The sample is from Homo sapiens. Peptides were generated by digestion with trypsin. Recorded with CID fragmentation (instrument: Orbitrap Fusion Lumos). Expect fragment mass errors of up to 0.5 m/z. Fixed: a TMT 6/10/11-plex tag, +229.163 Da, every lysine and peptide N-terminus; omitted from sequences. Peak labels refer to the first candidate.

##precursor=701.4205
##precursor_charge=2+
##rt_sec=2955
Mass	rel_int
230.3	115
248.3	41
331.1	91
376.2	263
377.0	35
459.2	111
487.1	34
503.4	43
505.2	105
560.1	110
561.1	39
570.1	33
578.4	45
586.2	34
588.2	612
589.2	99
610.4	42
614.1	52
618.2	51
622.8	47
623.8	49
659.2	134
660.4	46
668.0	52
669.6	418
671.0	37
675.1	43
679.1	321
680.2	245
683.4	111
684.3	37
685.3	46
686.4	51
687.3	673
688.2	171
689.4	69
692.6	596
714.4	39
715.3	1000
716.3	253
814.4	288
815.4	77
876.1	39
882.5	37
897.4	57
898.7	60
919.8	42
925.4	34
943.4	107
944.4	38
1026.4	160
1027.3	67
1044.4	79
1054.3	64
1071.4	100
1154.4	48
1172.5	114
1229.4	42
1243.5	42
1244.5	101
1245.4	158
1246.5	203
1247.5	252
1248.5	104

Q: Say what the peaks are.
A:
m/z 376.2: y1
m/z 505.2: y2
m/z 618.2: y3
m/z 715.3: y4
m/z 814.4: y5
m/z 943.4: y6
m/z 1071.4: y7
m/z 331.1: b1
m/z 459.2: b2
m/z 588.2: b3
m/z 687.3: b4
m/z 897.4: b6
m/z 1026.4: b7
m/z 487.1: y2-H2O
m/z 925.4: y6-H2O
m/z 570.1: b3-H2O
m/z 560.1: a3
m/z 659.2: a4
m/z 692.6: precursor-H2O(2+)
m/z 377.0: y1 iso1
m/z 589.2: b3 iso1
m/z 688.2: b4 iso1
m/z 716.3: y4 iso1
m/z 815.4: y5 iso1
m/z 944.4: y6 iso1
m/z 1027.3: b7 iso1

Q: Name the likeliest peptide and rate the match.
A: TQEVPLEK, 0.99

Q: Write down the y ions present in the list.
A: y1, y2, y3, y4, y5, y6 and y7.

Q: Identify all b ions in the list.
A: b1, b2, b3, b4, b6 and b7.